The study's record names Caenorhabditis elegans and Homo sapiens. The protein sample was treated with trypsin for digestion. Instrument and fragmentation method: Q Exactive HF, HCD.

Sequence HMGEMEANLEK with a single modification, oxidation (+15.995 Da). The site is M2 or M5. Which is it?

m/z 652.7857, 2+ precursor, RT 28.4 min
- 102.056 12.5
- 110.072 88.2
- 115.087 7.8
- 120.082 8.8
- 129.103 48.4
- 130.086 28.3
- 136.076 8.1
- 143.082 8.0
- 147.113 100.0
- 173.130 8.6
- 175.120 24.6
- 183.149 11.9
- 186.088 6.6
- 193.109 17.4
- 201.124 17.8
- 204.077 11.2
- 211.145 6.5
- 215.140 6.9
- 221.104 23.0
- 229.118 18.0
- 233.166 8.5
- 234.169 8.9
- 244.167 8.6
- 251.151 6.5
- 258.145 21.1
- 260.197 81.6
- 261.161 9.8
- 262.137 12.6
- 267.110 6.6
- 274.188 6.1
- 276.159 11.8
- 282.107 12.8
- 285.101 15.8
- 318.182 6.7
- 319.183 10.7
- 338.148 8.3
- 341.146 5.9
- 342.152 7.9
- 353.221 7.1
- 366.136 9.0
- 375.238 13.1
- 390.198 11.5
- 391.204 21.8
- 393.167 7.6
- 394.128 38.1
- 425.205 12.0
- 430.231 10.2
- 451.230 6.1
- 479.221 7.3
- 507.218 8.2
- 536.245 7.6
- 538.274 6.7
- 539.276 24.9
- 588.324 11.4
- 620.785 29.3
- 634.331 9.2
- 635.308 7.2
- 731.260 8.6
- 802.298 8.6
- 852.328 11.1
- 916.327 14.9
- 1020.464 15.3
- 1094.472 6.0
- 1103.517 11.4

A modification at M2 accounts for b_2 at 285.101 and y_9 at 1020.464, whereas one at M5 does not. Site: M2. Peptide: HM[+15.9949]GEMEANLEK.

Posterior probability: 0.99
Marked peaks:
- immonium E, 102.056
- immonium H, 110.072
- y_1-18, 129.103
- y_1-17, 130.086
- y_1, 147.113
- b_2-64, 221.104
- y_2-18, 258.145
- y_2, 276.159
- b_2, 285.101
- p-64^2, 620.785
- b_6, 731.260
- b_7, 802.298
- b_8-64, 852.328
- b_8, 916.327
- y_9, 1020.464